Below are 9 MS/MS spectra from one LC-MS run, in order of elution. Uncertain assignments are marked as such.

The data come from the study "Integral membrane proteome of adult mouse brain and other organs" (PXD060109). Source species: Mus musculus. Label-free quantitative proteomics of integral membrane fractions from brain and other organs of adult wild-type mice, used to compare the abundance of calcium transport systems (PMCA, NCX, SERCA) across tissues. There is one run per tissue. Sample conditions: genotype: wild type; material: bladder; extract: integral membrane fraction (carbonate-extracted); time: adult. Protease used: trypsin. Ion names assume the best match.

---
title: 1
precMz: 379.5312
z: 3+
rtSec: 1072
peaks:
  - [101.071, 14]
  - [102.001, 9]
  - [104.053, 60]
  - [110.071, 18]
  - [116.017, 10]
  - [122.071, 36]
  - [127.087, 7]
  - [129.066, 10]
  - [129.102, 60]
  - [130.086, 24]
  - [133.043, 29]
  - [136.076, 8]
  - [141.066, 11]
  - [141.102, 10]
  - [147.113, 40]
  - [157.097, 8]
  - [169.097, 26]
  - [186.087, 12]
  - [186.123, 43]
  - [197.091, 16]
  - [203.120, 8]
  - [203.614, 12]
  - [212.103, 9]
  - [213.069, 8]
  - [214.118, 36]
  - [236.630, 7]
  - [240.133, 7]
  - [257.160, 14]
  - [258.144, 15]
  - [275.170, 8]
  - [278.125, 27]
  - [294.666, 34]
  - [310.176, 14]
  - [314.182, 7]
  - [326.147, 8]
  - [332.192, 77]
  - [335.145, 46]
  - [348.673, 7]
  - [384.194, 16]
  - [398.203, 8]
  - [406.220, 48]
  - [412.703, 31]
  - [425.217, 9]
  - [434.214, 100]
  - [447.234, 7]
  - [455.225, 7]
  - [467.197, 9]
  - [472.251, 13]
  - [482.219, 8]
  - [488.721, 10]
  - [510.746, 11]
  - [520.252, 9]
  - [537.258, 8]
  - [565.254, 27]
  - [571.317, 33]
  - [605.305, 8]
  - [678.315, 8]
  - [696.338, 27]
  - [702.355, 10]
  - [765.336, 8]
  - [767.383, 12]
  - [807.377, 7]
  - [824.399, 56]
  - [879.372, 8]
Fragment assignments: y1-H2O = 129.102; y8 = 824.399; a2 = 186.123; y1 = 147.113; b2 = 214.118; y8++ = 412.703; y6 = 696.338; y1-NH3 = 130.086; Imm-H = 110.071; b2-NH3 = 197.091; y7++ = 384.194; y7 = 767.383; internal GAG = 186.087; y10-NH3++ = 510.746; y8-NH3 = 807.377; y6++ = 348.673
Matches:
  VNVGAGSH(cam)PNK	0.50

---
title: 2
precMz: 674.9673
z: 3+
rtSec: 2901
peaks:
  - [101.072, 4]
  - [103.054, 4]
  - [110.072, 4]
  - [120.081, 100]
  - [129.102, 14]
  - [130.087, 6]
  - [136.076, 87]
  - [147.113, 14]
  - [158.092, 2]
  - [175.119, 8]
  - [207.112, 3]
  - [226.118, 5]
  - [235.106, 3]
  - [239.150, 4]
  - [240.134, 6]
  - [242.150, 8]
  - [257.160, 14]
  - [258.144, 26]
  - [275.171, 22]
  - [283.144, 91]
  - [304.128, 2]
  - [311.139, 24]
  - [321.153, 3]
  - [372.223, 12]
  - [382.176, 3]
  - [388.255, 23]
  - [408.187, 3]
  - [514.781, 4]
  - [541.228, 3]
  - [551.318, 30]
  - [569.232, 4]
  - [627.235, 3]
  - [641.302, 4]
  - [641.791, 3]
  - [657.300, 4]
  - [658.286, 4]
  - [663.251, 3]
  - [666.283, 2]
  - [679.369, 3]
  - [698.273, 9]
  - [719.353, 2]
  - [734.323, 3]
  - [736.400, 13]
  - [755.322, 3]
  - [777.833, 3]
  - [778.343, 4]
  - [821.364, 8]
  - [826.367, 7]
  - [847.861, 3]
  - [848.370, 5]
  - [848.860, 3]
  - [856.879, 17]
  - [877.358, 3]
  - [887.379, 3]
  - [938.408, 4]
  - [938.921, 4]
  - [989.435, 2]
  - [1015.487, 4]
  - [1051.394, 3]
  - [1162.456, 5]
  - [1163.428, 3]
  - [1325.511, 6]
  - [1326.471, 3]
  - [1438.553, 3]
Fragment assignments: Imm-F = 120.081; a2 = 283.144; Imm-Y = 136.076; y4 = 551.318; y2-NH3 = 258.144; b2 = 311.139; y3 = 388.255; y2 = 275.171; y15++ = 856.879; y2-H2O = 257.160; y1 = 147.113; y1-H2O = 129.102; y6 = 736.400; internal IQ = 242.150; y14++ = 821.364; y1-NH3 = 130.087; y15-NH3++ = 848.370; Imm-H = 110.072; y16++ = 938.408; Imm-Q = 101.072; y10++ = 641.302; y8 = 1015.487; b3 = 382.176; internal YA = 235.106; y12++ = 734.323; internal YA-CO = 207.112; y5 = 679.369
Matches:
  FYASSGEHEKC(triox)GQYIQK	0.90
Precursor mass error: +0.6 ppm
From protein: Myoferlin (Myof, Q69ZN7)
Organism: Mus musculus
Order taken from the database: G6-E7, H8-E9, K10-C11

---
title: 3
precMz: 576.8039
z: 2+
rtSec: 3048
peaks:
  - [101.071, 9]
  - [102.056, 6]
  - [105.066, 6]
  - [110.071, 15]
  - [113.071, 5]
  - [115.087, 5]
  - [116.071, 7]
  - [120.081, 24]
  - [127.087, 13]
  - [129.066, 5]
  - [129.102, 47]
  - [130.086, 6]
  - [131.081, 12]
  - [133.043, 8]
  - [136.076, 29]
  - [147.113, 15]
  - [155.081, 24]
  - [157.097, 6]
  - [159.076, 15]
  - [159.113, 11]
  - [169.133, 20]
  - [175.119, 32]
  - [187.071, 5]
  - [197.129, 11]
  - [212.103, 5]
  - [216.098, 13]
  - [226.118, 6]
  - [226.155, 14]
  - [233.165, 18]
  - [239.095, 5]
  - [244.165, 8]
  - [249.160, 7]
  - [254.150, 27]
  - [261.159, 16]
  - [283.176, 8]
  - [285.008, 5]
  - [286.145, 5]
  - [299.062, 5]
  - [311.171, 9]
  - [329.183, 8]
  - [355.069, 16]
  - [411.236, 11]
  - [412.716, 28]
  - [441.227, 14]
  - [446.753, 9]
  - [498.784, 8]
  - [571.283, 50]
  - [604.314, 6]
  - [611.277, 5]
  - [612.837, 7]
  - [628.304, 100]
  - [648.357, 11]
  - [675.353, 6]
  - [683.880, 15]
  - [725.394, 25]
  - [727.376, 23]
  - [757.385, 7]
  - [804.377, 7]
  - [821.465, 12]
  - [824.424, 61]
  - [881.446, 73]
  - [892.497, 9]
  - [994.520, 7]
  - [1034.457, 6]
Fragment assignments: y6 = 628.304; y9 = 881.446; y8 = 824.424; y5 = 571.283; internal VG-CO = 129.102; y1 = 175.119; y8++ = 412.716; b3-H2O = 254.150; internal GP = 155.081; y7 = 727.376; internal PV-CO = 169.133; b2 = 159.076; y9++ = 441.227; internal GP-CO = 127.087; a2 = 131.081; internal PV = 197.129; b4-H2O = 311.171; b4 = 329.183; a3 = 244.165; Imm-E = 102.056; internal VG = 157.097; internal GE = 187.071; y6-NH3 = 611.277
Matches:
  GTIGPVGPP(ox)GER	0.65

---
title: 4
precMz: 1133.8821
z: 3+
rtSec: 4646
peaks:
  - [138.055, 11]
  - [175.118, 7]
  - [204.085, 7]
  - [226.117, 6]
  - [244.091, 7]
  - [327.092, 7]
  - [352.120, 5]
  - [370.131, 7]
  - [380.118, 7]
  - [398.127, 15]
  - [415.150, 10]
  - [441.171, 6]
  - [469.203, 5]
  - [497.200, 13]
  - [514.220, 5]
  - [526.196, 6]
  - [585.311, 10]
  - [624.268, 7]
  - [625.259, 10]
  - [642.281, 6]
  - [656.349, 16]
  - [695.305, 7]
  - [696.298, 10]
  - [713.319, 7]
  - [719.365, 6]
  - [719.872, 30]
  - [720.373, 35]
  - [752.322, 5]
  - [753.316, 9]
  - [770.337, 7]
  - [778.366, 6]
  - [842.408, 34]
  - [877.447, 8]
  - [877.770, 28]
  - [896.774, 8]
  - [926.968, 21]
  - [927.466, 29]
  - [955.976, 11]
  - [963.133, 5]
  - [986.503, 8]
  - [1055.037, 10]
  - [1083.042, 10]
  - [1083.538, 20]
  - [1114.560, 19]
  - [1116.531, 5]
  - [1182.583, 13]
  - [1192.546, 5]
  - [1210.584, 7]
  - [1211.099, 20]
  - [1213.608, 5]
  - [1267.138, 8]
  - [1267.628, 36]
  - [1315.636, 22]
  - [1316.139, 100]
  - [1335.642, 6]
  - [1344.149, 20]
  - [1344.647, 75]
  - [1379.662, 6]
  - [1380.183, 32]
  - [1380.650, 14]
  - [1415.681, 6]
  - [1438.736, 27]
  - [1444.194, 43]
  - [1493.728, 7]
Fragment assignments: none
Matches: unknown

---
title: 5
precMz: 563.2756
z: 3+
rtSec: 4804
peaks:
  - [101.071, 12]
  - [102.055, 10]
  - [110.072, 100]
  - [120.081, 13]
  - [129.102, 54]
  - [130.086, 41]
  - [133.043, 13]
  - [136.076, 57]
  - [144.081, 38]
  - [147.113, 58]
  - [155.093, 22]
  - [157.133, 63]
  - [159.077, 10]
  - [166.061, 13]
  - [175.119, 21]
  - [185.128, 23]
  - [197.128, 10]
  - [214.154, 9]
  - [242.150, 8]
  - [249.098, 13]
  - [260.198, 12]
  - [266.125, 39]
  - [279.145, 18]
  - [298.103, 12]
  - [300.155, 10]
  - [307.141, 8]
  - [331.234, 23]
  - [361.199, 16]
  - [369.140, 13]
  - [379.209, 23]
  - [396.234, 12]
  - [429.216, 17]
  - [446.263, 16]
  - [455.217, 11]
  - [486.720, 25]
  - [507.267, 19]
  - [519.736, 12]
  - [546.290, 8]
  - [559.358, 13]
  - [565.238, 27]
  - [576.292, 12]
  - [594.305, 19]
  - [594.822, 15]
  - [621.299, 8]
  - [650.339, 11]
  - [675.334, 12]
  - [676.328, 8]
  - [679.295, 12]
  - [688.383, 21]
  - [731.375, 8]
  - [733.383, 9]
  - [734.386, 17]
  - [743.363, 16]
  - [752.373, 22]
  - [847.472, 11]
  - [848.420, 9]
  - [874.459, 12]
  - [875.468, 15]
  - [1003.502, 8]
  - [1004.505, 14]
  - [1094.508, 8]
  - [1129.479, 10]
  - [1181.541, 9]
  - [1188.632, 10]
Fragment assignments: Imm-H = 110.072; internal AL-CO = 157.133; y1 = 147.113; Imm-Y = 136.076; y1-H2O = 129.102; y1-NH3 = 130.086; b2 = 266.125; b9++ = 565.238; internal AL = 185.128; y3 = 331.234; b3 = 379.209; y6 = 688.383; b4 = 507.267; b5 = 594.305; b3-H2O = 361.199; y4 = 446.263; b2-NH3 = 249.098; Imm-C(cam) = 133.043; Imm-Q = 101.071; b5-H2O = 576.292; b11++ = 679.295; y2 = 260.198; internal IDA = 300.155; b9 = 1129.479; Imm-E = 102.055; y10 = 1181.541; y7 = 848.420; internal QI-CO = 214.154; internal QI = 242.150; y9 = 1094.508
Matches:
  HQIQSYT(-h2o)C(cam)EIDALK	0.80
  HQIQS(-h2o)YTC(cam)EIDALK	0.05
Positional isomers that this scan does not fully resolve.
From protein: Desmin (Des, P31001)
Organism: Mus musculus

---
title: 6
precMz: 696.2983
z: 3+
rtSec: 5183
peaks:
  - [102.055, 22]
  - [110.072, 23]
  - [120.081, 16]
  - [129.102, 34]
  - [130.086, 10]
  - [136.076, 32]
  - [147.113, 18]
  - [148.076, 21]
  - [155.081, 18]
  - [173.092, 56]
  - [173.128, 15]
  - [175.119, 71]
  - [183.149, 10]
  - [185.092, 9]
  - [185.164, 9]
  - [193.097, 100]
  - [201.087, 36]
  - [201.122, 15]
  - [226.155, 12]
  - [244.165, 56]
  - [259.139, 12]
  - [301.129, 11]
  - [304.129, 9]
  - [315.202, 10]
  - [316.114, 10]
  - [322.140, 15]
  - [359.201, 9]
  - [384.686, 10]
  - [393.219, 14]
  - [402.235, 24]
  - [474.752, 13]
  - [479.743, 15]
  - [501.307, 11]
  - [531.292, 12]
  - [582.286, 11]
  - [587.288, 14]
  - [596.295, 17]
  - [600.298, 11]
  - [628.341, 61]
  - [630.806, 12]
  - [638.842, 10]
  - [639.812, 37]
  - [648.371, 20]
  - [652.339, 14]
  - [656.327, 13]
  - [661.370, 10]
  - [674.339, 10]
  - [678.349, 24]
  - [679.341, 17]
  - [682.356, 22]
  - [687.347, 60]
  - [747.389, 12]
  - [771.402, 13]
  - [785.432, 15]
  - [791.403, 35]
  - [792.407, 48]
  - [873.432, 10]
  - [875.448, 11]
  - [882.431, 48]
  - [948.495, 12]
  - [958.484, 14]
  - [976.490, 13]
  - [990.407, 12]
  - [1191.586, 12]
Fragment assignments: a2 = 173.092; y2 = 244.165; b2 = 201.087; y1-H2O = 129.102; Imm-Y = 136.076; y4 = 402.235; Imm-H = 110.072; Imm-E = 102.055; y6 = 648.371; y1 = 147.113; Imm-F = 120.081; y7 = 785.432; y7++ = 393.219; y8++ = 474.752; y2-H2O = 226.155; y8 = 948.495; y5 = 501.307; y3 = 315.202; y1-NH3 = 130.086; b3 = 316.114
Matches:
  AEDSGEYHC(triox)VYHFVSAPK	0.80

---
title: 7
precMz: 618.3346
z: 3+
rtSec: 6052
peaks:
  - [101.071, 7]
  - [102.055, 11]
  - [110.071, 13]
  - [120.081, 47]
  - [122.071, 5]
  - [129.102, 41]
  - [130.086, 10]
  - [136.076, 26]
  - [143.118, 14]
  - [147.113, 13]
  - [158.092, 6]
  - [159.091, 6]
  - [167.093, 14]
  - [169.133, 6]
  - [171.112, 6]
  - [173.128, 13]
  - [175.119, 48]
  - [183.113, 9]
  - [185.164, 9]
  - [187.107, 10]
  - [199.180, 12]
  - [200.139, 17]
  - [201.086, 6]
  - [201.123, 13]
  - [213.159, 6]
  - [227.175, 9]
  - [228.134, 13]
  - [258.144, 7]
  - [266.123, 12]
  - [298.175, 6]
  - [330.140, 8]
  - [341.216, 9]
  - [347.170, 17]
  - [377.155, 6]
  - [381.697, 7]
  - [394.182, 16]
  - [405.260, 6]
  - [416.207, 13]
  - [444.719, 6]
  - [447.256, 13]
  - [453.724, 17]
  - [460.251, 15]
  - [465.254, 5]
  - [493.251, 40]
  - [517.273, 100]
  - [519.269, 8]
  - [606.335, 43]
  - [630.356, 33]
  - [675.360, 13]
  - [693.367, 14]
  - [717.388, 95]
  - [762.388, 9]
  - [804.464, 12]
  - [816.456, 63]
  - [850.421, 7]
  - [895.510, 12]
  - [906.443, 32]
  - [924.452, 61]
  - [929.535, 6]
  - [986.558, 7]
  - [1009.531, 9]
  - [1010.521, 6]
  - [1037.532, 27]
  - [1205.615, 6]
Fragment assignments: y5 = 517.273; y7 = 717.388; y8 = 816.456; b9 = 924.452; y1 = 175.119; b5 = 606.335; b4 = 493.251; y6 = 630.356; b9-H2O = 906.443; b10 = 1037.532; y3 = 347.170; internal QV-CO = 200.139; b9-H2O++ = 453.724; b3 = 394.182; y4 = 460.251; internal GI-CO = 143.118; a1 = 167.093; b6 = 693.367; internal QV = 228.134; Imm-H = 110.071; b6-H2O = 675.360; internal IS = 201.123; internal IS-CO = 173.128; b2 = 266.123; internal VS = 187.107; b7-H2O = 762.388; internal QVI = 341.216; internal VI-CO = 185.164; internal IS-H2O = 183.113; y3-NH3 = 330.140; b10++ = 519.269; Imm-Q = 101.071; internal SGI = 258.144; b7-H2O++ = 381.697; y10 = 986.558; b12-H2O = 1205.615; internal GI = 171.112; y1-NH3 = 158.092; y9 = 929.535; b3-NH3 = 377.155; internal VI = 213.159; a4 = 465.254
Matches:
  H(cam)AQVISSSGIVSLGIGDR	0.40
  (cam)-HAQVISSSGIVSLGIGDR	0.30
Positional isomers that this scan does not fully resolve.

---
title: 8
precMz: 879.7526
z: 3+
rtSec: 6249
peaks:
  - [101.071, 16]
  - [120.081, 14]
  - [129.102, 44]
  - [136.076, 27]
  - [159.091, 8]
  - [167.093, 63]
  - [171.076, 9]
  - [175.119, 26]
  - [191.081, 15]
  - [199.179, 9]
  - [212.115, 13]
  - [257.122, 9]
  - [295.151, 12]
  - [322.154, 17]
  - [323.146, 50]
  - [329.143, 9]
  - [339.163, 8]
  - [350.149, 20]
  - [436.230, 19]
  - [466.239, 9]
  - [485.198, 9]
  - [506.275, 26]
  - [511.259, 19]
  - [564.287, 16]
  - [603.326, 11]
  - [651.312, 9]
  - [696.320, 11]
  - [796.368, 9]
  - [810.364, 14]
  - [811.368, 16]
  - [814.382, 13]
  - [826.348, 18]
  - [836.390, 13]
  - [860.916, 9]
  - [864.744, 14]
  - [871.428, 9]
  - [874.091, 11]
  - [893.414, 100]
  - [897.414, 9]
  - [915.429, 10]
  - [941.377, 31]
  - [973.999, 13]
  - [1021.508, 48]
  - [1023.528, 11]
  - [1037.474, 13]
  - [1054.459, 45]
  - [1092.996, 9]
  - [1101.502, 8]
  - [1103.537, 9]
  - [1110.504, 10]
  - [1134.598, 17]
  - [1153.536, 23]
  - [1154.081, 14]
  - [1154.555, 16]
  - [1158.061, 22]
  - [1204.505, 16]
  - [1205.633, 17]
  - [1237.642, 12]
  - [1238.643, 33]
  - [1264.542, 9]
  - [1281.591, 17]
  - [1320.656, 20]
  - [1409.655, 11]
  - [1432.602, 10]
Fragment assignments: y8 = 893.414; a1 = 167.093; b2 = 323.146; y9 = 1021.508; Imm-Y = 136.076; y1 = 175.119; y4 = 506.275; y20++ = 1158.061; y12 = 1320.656; y9++ = 511.259; b3 = 436.230; y11 = 1205.633; y10 = 1134.598; b9 = 1204.505; Imm-Q = 101.071; b4 = 564.287; y18++ = 1037.474; y7 = 836.390; b6 = 814.382; a2 = 295.151; y11++ = 603.326; b7 = 915.429; b11 = 1432.602; b5 = 651.312; y19-NH3++ = 1092.996; b6-H2O = 796.368; b7-H2O = 897.414; y19++ = 1101.502
Matches:
  H(cam)QIQSYTC(cam)EIDALKGTNDSLMR	0.50
  (cam)-HQIQSYTC(cam)EIDALKGTNDSLMR	0.25
Positional isomers that this scan does not fully resolve.

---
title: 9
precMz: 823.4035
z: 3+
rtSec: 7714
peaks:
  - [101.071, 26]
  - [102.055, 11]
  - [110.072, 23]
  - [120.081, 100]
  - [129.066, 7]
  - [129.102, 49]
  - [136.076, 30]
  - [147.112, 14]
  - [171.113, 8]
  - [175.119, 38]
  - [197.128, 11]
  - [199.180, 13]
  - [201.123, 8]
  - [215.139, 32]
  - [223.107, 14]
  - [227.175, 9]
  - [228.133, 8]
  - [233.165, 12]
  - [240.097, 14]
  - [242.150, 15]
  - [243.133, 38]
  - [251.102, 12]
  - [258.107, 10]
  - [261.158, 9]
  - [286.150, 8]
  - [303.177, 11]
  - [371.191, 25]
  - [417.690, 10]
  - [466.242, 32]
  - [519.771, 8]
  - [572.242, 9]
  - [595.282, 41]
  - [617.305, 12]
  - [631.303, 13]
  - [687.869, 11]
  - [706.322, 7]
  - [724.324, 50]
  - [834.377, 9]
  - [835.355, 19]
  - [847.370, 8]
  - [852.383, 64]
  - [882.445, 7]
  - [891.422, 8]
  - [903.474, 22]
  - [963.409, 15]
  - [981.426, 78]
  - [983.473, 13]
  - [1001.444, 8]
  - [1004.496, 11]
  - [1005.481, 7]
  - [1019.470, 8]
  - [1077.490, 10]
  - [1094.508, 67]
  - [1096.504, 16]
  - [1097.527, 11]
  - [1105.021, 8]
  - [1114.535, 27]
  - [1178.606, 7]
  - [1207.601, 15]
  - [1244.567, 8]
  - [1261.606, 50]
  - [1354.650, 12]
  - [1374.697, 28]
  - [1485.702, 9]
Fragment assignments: Imm-F = 120.081; y7 = 981.426; y8 = 1094.508; y6 = 852.383; b10 = 1261.606; y5 = 724.324; y4 = 595.282; b2 = 243.133; y1 = 175.119; y3 = 466.242; a2 = 215.139; Imm-Y = 136.076; b11 = 1374.697; b9 = 1114.535; Imm-Q = 101.071; b3 = 371.191; Imm-H = 110.072; y6-NH3 = 835.355; y9 = 1207.601; internal QL = 242.150; y7-H2O = 963.409; b10++ = 631.303; internal IL-CO = 199.180; internal LF-CO = 233.165; y10 = 1354.650; Imm-E = 102.055; y2 = 303.177; y6-H2O++ = 417.690; internal Q(deam)Q = 258.107; y8-NH3 = 1077.490; internal IL = 227.175; y11 = 1485.702; y6-H2O = 834.377; internal LF = 261.158; y2-NH3 = 286.150; y17-NH3++ = 1105.021; b10-NH3 = 1244.567; y5-H2O = 706.322; b7 = 882.445
Matches:
  LQ(deam)QLFNHTMFILEQEEYQR	0.75
  LQQ(deam)LFNHTMFILEQEEYQR	0.20
Positional isomers that this scan does not fully resolve.